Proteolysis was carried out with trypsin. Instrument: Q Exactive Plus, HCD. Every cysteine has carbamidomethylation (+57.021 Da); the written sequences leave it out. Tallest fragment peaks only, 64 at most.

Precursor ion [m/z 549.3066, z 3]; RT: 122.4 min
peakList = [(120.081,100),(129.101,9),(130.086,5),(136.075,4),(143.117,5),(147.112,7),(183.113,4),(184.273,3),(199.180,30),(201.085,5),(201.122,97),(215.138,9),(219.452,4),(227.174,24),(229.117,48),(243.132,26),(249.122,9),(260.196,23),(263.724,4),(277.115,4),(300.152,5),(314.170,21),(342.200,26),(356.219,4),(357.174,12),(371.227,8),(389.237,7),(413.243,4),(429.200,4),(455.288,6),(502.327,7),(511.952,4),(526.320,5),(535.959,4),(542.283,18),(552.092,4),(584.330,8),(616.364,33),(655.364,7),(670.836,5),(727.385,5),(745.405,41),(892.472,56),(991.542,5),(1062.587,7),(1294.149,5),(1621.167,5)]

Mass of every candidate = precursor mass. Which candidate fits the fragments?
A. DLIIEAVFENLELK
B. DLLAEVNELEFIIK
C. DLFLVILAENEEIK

Pick A, DLIIEAVFENLELK.

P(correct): 99%
Annotated peaks:
120.081 → imm. F
129.101 → y1-H2O
130.086 → y1-NH3
147.112 → y1
199.180 → int. LI-CO
201.085 → int. EA
201.122 → a2
215.138 → int. IE-CO
227.174 → int. LI
229.117 → b2
243.132 → int. IE
249.122 → int. FE-CO
260.196 → y2
277.115 → int. FE
300.152 → int. EAV
314.170 → int. IEA
342.200 → b3
356.219 → int. IIE
357.174 → int. ENL
371.227 → y3-H2O
389.237 → y3
455.288 → b4
502.327 → y4
584.330 → b5
616.364 → y5
655.364 → b6
745.405 → y6
892.472 → y7
991.542 → y8
1062.587 → y9